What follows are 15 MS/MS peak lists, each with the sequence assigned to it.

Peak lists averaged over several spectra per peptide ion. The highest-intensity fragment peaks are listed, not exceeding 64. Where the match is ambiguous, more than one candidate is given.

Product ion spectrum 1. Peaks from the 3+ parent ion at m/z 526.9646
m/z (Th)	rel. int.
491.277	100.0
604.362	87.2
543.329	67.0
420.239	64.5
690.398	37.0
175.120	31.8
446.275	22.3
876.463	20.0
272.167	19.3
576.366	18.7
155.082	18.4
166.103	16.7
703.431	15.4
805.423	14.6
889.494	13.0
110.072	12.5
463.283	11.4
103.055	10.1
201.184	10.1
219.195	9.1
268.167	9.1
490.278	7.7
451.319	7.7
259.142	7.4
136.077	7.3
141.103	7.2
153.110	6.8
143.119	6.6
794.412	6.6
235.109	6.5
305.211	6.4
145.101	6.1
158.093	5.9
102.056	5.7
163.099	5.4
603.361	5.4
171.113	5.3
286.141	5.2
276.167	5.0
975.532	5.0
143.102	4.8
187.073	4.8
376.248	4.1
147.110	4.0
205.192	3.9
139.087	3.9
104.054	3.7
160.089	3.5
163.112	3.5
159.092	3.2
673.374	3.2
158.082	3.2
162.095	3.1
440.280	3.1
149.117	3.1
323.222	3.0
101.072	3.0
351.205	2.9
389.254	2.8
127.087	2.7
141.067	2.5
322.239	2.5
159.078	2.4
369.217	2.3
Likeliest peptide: [+304.2054]-DALVADFPGLTR (99%)
Bond coverage: 11 of 11
Peak assignments: PG-CO internal at 127.087; VA-CO internal at 143.119; PG internal at 155.082; y1-NH3 at 158.093; AD-CO internal at 159.078; VA internal at 171.113; y1 at 175.120; AD internal at 187.073; y2-NH3 at 259.142; PGL internal at 268.167; y5++ at 272.167; y2 at 276.167; VAD internal at 286.141; tag ion at 305.211; PGLT internal at 369.217; y3 at 389.254; b1 at 420.239; y4 at 446.275; a2 at 463.283; b2 at 491.277; y5 at 543.329; a3 at 576.366; b3 at 604.362; y6-NH3 at 673.374; y6 at 690.398; b4 at 703.431; y7 at 805.423; y8 at 876.463; b6 at 889.494; y9 at 975.532

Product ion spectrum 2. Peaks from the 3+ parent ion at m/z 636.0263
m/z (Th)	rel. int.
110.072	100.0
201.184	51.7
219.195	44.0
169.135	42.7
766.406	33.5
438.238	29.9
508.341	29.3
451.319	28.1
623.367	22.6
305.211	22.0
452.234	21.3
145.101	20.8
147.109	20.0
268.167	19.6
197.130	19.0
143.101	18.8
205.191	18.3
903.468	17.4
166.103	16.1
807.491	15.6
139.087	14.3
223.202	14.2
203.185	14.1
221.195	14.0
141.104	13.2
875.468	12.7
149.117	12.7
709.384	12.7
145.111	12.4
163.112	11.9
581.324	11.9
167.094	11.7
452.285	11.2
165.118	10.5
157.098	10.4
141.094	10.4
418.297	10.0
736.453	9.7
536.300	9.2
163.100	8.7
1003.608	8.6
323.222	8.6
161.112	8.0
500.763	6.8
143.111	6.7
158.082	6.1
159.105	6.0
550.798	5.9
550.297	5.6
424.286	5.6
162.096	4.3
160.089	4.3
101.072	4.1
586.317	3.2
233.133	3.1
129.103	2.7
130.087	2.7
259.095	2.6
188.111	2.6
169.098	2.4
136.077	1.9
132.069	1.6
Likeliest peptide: [+304.2054]-FEQGHPVALN[+0.9840]GK[+304.2054] (99%)
Bond coverage: 11 of 11
Peak assignments: imm. Q at 101.072; imm. H at 110.072; PVA internal at 268.167; tag ion at 305.211; a1 at 424.286; y1 at 451.319; b5++ at 452.234; b1 at 452.285; b6++ at 500.763; y2 at 508.341; b7++ at 550.297; b7++ isotope at 550.798; b2 at 581.324; y3 at 623.367; b3 at 709.384; y4 at 736.453; b4 at 766.406; y5 at 807.491; a5 at 875.468; b5 at 903.468; y7 at 1003.608

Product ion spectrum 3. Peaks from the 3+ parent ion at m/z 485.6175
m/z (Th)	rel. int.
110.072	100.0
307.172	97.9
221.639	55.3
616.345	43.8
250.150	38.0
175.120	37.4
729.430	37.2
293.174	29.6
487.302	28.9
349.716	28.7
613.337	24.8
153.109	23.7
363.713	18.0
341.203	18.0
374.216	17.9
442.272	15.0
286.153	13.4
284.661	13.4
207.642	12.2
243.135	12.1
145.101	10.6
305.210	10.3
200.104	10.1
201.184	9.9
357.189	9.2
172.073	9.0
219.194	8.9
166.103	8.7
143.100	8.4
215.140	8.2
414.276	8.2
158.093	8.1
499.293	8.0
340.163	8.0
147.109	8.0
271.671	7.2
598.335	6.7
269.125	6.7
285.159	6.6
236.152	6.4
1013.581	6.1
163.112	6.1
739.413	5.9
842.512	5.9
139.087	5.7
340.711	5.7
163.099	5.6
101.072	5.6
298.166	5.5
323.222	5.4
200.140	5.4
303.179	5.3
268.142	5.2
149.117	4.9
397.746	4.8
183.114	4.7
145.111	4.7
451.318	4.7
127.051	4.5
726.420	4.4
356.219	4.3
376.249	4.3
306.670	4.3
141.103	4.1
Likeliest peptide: [+304.2054]-HGNILEIAQR (99%)
Bond coverage: 9 of 9
Peak assignments: imm. Q at 101.072; imm. H at 110.072; y1-NH3 at 158.093; GN internal at 172.073; y1 at 175.120; AQ internal at 200.104; LE-CO internal at 215.140; b1++ at 221.639; LE internal at 243.135; b2++ at 250.150; GNI internal at 285.159; y2-NH3 at 286.153; b3-H2O++ at 298.166; y2 at 303.179; tag ion at 305.210; b3++ at 307.172; y6-H2O++ at 356.219; y3-NH3 at 357.189; b4++ at 363.713; y3 at 374.216; a1 at 414.276; b1 at 442.272; y4 at 487.302; b2 at 499.293; y5-H2O at 598.335; b3 at 613.337; y5 at 616.345; b4 at 726.420; y6 at 729.430; y7 at 842.512; y9 at 1013.581

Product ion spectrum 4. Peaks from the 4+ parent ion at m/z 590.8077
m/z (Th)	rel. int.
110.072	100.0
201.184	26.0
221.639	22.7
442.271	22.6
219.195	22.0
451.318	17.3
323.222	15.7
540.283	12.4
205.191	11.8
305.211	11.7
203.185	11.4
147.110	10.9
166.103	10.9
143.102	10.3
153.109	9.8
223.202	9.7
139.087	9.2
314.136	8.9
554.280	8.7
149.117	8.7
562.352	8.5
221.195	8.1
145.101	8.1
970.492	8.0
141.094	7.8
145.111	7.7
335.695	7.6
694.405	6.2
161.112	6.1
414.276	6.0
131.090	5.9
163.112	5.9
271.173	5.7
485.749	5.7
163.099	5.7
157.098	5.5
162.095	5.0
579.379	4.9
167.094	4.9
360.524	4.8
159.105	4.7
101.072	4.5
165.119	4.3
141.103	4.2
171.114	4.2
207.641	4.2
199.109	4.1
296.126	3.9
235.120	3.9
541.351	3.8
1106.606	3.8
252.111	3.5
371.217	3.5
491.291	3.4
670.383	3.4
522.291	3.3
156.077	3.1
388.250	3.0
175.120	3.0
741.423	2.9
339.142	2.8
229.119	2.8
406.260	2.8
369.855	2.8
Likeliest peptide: [+304.2054]-HVEAN[+0.9840]GGHFPTDVDQK[+304.2054] (99%)
Bond coverage: 10 of 15
Peak assignments: imm. Q at 101.072; imm. H at 110.072; PT-CO internal at 171.114; PT internal at 199.109; b1++ at 221.639; VE internal at 229.119; GGH internal at 252.111; b2++ at 271.173; PTD-H2O internal at 296.126; tag ion at 305.211; PTD internal at 314.136; b3++ at 335.695; b8+++ at 369.855; b4++ at 371.217; a1 at 414.276; b1 at 442.271; y1 at 451.318; b7++ at 485.749; b8++ at 554.280; y2-NH3 at 562.352; y2 at 579.379; b3 at 670.383; y3 at 694.405; b4 at 741.423; b7 at 970.492; y7 at 1106.606

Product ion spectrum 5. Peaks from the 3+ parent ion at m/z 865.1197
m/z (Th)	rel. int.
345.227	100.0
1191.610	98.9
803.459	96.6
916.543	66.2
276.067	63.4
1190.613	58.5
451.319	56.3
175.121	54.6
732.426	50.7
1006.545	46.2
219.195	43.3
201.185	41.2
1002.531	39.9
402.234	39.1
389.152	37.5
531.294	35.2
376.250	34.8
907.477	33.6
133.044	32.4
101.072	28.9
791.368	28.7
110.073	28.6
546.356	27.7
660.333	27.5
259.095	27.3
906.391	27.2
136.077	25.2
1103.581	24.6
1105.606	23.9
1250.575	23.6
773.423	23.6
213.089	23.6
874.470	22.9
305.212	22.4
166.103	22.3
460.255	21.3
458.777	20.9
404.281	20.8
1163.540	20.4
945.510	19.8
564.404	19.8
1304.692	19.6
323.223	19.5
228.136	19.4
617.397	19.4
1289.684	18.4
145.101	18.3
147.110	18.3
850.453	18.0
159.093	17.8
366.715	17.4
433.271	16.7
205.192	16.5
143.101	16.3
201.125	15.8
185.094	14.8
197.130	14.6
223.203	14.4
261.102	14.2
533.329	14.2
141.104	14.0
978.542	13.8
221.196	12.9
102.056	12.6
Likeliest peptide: [+304.2054]-AGLADAIC[+57.0215]DLVSTGATLEAN[+0.9840]GLR (99%)
Bond coverage: 20 of 22
Peak assignments: imm. E at 102.056; imm. C(cam) at 133.044; y1 at 175.121; C[+57.0215]D internal at 276.067; tag ion at 305.212; y3 at 345.227; b1 at 376.250; IC[+57.0215]D internal at 389.152; b2 at 433.271; y4 at 460.255; y5 at 531.294; b3 at 546.356; b4 at 617.397; y6 at 660.333; b5 at 732.426; y7 at 773.423; b6 at 803.459; y8 at 874.470; b7 at 916.543; y9 at 945.510; y10 at 1002.531; y11 at 1103.581; y12 at 1190.613; b9 at 1191.610; y13 at 1289.684; b10 at 1304.692

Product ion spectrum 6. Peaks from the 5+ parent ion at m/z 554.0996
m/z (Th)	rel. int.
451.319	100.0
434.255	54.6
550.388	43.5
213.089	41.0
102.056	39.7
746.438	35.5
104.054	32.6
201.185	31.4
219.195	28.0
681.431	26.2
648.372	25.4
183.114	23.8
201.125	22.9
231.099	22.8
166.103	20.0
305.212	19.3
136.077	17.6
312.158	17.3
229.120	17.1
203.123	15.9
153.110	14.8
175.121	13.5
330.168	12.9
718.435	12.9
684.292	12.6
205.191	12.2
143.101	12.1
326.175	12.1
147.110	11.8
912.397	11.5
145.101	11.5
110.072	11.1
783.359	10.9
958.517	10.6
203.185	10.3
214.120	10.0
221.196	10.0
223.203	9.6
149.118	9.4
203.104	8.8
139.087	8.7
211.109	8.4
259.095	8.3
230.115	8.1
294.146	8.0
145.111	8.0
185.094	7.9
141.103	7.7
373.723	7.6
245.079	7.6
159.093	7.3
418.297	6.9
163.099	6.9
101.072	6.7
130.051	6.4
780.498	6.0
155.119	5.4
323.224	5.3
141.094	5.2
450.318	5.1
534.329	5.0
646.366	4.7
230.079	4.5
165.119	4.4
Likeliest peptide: [+304.2054]-EVNVPDIGGDEVEVTEVMVK[+304.2054] (90%)
Bond coverage: 7 of 19
Peak assignments: imm. E at 102.056; imm. M at 104.054; GGD internal at 230.079; tag ion at 305.212; VPD internal at 312.158; PDI internal at 326.175; EVT internal at 330.168; b1 at 434.255; y1 at 451.319; y2 at 550.388; y3 at 681.431; a4 at 718.435; b4 at 746.438; y4 at 780.498; b6 at 958.517

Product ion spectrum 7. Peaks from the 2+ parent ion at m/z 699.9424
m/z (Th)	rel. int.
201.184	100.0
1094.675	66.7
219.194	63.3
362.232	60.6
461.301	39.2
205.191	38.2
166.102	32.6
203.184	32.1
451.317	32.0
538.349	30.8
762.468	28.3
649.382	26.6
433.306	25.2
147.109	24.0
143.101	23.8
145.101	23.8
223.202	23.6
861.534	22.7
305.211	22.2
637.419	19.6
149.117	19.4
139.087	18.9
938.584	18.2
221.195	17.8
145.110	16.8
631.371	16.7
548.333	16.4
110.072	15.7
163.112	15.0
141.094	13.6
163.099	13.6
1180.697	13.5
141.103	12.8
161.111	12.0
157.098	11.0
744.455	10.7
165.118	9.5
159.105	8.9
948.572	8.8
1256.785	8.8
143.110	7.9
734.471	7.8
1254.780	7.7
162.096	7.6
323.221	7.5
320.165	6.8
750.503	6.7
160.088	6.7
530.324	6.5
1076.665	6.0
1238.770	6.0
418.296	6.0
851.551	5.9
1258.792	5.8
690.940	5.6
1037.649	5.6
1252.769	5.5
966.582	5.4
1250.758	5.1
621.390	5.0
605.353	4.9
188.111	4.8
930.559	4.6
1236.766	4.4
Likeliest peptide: [+304.2054]-GVSTIVSK[+304.2054] (99%)
Bond coverage: 7 of 7
Peak assignments: tag ion at 305.211; b1 at 362.232; a2 at 433.306; y1 at 451.317; b2 at 461.301; b3-H2O at 530.324; y2 at 538.349; b3 at 548.333; a4 at 621.390; b4-H2O at 631.371; y3 at 637.419; b4 at 649.382; p-H2O++ at 690.940; a5 at 734.471; b5-H2O at 744.455; y4 at 750.503; b5 at 762.468; y5 at 851.551; b6 at 861.534; b7-H2O at 930.559; y6 at 938.584; b7 at 948.572; y7 at 1037.649

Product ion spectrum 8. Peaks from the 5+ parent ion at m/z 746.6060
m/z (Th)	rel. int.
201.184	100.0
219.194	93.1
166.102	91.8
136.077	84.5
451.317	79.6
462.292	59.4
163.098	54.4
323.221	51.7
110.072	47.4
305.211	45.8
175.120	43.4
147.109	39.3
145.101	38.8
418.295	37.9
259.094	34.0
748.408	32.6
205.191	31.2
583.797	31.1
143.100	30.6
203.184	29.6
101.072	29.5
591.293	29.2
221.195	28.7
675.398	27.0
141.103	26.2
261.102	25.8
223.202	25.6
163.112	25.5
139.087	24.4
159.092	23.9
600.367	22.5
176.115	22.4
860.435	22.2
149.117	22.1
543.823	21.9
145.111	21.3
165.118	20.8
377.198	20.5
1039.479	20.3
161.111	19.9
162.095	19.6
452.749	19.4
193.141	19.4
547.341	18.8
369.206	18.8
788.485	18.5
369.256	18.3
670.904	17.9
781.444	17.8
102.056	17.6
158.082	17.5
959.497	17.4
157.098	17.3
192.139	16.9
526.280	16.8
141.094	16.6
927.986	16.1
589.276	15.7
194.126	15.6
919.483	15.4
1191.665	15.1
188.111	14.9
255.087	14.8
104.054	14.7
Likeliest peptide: [+304.2054]-IEQLFQQPHDGVTGVNTGYDDLNK[+304.2054]K[+304.2054] (90%)
Bond coverage: 8 of 24
Peak assignments: imm. Q at 101.072; imm. E at 102.056; imm. H at 110.072; imm. Y at 136.077; tag ion at 305.211; b1 at 418.295; y1 at 451.317; b2 at 547.341; y6++ at 670.904; b3 at 675.398; b4 at 788.485; b14-NH3++ at 919.483; b14++ at 927.986; b7 at 1191.665

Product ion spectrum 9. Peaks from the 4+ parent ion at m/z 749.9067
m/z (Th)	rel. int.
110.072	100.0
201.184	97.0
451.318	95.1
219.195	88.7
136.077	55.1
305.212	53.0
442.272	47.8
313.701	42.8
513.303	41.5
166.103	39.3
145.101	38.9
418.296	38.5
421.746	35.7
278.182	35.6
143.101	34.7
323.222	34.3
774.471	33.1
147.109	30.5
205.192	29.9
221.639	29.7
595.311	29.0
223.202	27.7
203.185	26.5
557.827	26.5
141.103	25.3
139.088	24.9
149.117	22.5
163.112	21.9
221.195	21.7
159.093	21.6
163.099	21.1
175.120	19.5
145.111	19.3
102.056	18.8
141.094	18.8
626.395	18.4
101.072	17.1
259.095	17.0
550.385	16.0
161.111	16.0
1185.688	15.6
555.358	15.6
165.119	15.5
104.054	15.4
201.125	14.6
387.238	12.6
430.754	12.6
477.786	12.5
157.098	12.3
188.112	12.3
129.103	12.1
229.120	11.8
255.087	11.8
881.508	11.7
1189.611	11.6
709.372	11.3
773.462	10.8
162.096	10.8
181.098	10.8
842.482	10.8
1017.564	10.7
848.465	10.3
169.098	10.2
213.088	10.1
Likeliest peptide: [+304.2054]-HLAFSVDDIDAAVAHLESHNVK[+304.2054] (90%)
Bond coverage: 10 of 21
Peak assignments: imm. E at 102.056; imm. H at 110.072; b1++ at 221.639; b2++ at 278.182; tag ion at 305.212; b3++ at 313.701; b4++ at 387.238; b5-H2O++ at 421.746; b5++ at 430.754; b1 at 442.272; y1 at 451.318; y2 at 550.385; b2 at 555.358; b8++ at 595.311; b3 at 626.395; b10++ at 709.372; b4 at 773.462; b5-H2O at 842.482; y6 at 1017.564; b8 at 1189.611

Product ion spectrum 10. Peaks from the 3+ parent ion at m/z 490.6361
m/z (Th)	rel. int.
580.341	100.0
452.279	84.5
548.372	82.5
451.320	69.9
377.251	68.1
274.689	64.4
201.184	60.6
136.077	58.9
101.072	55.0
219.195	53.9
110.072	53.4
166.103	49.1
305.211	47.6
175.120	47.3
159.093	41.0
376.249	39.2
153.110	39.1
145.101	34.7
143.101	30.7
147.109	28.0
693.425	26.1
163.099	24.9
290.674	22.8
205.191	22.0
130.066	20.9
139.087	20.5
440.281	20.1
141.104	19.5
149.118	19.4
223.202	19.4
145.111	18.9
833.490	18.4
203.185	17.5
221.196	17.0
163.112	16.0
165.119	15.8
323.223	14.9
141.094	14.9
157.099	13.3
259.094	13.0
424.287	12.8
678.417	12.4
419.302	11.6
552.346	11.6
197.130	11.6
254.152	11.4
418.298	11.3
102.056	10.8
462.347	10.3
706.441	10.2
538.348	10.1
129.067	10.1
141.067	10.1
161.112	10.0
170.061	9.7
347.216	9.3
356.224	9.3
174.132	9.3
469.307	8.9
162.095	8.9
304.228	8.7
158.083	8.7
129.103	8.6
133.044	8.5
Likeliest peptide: [+304.2054]-FQLASAPK[+304.2054] (99%)
Bond coverage: 6 of 7
Peak assignments: imm. Q at 101.072; y2++ at 274.689; tag ion at 305.211; a1 at 424.287; y1 at 451.320; b1 at 452.279; y2 at 548.372; a2 at 552.346; b2 at 580.341; b3 at 693.425; y4 at 706.441; b5-H2O at 833.490

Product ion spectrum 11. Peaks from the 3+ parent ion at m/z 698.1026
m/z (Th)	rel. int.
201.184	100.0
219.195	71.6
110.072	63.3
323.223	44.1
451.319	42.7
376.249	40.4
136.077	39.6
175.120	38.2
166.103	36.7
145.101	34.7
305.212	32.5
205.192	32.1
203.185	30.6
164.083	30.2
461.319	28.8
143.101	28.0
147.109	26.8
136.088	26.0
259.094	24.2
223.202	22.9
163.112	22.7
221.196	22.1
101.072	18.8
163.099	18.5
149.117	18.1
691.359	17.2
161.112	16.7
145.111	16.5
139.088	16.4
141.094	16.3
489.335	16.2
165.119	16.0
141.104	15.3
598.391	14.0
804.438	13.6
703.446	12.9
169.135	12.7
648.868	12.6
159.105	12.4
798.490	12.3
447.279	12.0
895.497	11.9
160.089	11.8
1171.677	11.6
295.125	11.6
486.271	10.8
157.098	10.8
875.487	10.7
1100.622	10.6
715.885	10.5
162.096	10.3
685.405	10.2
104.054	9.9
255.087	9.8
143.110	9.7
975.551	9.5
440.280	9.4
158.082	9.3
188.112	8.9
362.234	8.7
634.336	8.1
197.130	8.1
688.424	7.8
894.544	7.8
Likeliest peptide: [+304.2054]-AIK[+304.2054]PVYDVFK[+304.2054] (90%)
Bond coverage: 6 of 9
Peak assignments: imm. Y at 136.077; tag ion at 305.212; b1 at 376.249; y1 at 451.319; b3++ at 461.319; b2 at 489.335; y2 at 598.391; y5 at 975.551; y7 at 1171.677

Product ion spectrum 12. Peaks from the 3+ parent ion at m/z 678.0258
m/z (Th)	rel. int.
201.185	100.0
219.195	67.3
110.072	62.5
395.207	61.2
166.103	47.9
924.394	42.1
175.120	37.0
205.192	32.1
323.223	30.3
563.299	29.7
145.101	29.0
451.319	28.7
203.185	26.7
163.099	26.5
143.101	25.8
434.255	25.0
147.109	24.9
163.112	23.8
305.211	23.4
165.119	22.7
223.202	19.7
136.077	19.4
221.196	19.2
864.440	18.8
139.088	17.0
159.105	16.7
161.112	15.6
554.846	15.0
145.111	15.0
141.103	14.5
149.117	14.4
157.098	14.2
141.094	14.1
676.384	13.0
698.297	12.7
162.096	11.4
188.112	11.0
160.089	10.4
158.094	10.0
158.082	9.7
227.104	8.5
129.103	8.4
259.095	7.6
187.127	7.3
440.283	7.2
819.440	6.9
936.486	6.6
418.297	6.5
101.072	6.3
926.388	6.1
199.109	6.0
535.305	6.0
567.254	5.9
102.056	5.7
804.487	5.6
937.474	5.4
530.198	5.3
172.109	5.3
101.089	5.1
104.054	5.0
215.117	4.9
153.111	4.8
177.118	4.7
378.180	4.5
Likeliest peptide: [+304.2054]-EEIK[+304.2054]PEMGDYGR (99%)
Bond coverage: 8 of 11
Peak assignments: imm. E at 102.056; imm. M at 104.054; imm. Y at 136.077; y1-NH3 at 158.094; y1 at 175.120; y2-NH3 at 215.117; tag ion at 305.211; y3-NH3 at 378.180; y3 at 395.207; b1 at 434.255; PEMGD internal at 530.198; a2 at 535.305; b4++ at 554.846; b2 at 563.299; y5 at 567.254; b3 at 676.384; y6 at 698.297; b9++ at 819.440; y8 at 924.394

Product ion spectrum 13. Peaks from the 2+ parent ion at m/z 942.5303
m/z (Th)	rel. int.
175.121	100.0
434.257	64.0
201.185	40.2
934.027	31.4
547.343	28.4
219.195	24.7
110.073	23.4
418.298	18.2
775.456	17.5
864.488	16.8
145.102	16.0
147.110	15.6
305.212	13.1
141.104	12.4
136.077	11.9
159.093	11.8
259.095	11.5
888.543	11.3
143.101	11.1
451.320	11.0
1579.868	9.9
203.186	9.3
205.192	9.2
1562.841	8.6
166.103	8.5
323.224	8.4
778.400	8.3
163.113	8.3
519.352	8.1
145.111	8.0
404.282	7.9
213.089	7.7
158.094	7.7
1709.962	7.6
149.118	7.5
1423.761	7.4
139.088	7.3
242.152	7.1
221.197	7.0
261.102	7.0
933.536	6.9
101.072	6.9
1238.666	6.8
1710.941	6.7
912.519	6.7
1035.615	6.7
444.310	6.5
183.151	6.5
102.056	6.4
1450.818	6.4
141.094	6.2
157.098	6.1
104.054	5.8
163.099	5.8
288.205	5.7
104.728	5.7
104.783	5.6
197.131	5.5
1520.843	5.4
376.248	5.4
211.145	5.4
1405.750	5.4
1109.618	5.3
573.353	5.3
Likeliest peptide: [+304.2054]-ELVELFFEEIRR (99%)
Bond coverage: 9 of 11
Peak assignments: imm. E at 102.056; y1-NH3 at 158.094; y1 at 175.121; EE internal at 259.095; tag ion at 305.212; b1 at 434.257; y3 at 444.310; a2 at 519.352; b2 at 547.343; y4 at 573.353; b4 at 775.456; b5 at 888.543; p-H2O++ at 933.536; p-NH3++ at 934.027; b6 at 1035.615; y8 at 1109.618; y9 at 1238.666; y11 at 1450.818; b11 at 1709.962; b11 isotope at 1710.941

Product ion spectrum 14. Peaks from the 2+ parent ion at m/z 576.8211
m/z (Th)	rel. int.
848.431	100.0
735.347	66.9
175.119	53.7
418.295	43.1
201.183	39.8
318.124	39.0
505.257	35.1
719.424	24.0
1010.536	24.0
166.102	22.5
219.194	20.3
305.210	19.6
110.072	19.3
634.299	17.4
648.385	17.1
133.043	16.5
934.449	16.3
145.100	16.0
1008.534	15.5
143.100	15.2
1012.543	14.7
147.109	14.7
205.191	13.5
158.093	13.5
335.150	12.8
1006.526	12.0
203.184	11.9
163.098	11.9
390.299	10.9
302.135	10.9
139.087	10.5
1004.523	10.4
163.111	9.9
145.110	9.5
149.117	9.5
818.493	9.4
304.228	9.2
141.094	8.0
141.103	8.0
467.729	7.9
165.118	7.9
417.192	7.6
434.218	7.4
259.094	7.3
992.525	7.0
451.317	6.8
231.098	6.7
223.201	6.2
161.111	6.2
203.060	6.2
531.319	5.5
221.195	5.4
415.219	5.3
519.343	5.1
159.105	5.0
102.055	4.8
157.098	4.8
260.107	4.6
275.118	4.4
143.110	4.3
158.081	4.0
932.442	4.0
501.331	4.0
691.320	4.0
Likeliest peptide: [+304.2054]-ITEAVC[+57.0215]R (99%)
Bond coverage: 6 of 6
Peak assignments: imm. E at 102.055; imm. C(cam) at 133.043; y1-NH3 at 158.093; y1 at 175.119; TEA internal at 302.135; tag ion at 305.210; y2-NH3 at 318.124; y2 at 335.150; a1 at 390.299; y3-NH3 at 417.192; b1 at 418.295; y3 at 434.218; b2-H2O at 501.331; y4 at 505.257; b2 at 519.343; y5 at 634.299; b3 at 648.385; b4 at 719.424; y6 at 735.347; b5 at 818.493

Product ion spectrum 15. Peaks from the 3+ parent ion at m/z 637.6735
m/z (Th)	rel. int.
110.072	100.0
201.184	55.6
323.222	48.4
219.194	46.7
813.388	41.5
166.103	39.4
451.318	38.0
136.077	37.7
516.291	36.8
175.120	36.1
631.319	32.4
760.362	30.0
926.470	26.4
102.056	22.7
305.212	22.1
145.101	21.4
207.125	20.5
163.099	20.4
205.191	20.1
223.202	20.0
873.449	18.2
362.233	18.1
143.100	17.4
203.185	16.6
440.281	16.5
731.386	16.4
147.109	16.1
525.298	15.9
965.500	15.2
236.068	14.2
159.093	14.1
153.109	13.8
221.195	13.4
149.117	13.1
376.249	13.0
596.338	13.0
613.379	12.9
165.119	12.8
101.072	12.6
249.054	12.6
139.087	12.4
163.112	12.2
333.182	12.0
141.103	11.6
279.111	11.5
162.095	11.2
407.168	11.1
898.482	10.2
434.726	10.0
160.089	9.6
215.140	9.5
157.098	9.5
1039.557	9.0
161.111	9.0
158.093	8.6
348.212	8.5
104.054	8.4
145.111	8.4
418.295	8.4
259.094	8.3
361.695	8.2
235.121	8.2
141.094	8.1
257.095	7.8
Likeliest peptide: [+304.2054]-GYAC[+57.0215]GLLLENGGNLR (99%)
Bond coverage: 8 of 14
Peak assignments: imm. E at 102.056; imm. Y at 136.077; y1-NH3 at 158.093; y1 at 175.120; tag ion at 305.212; b1 at 362.233; y5 at 516.291; b2 at 525.298; b3 at 596.338; b5 at 813.388; a6 at 898.482; b6 at 926.470; b7 at 1039.557

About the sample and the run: Sample origin: Escherichia coli. These are HCD spectra.